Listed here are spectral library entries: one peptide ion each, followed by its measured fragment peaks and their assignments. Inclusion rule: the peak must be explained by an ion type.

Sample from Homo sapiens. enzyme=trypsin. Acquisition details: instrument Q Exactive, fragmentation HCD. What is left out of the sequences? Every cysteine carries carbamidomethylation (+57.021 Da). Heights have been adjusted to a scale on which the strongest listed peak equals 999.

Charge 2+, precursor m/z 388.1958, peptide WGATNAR
158.092 : 256 [y1-NH3+]
159.092 : 677 [Imm-W]
175.119 : 486 [y1+]
246.156 : 99 [y2+]
343.172 : 121 [y3-NH3+]
344.156 : 87 [int. GATN]
360.199 : 106 [y3+]
379.681 : 216 [prec-NH3++]
461.246 : 266 [y4+]
532.283 : 270 [y5+]
572.282 : 68 [y6-NH3+]
589.305 : 999 [y6+]
Confidence: almost certain